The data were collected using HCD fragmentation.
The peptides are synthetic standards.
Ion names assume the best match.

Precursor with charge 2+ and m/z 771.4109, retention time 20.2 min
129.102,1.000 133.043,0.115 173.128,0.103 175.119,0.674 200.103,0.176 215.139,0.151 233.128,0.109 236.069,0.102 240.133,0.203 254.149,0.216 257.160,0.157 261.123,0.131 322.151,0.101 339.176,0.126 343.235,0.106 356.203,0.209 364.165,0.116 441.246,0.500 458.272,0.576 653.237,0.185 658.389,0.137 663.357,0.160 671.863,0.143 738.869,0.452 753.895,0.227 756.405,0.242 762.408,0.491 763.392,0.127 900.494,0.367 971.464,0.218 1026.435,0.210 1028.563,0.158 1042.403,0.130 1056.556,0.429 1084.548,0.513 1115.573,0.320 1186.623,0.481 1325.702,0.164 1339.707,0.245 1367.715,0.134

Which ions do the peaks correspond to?
175.119 (y1), 458.272 (y4), 1084.548 (b11), 441.246 (y4-NH3), 762.408 (precursor-H2O++), 1186.623 (y12), 1056.556 (a11), 900.494 (y9), 1115.573 (y11), 1339.707 (a14), 971.464 (b10), 356.203 (b3), 200.103 (b2), 1325.702 (y13-NH3), 663.357 (y13-NH3++), 1028.563 (y10), 257.160 (y2-NH3), 671.863 (y13++), 658.389 (y6), 1367.715 (b14), 339.176 (b3-NH3)

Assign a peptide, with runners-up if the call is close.
1. AQRASQGGQSLPSVR (prob. 0.99)

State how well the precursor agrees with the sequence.
Calculated m/z: 771.4108; error: +0.2 ppm.

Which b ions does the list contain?
b2, b3, b10, b11 and b14.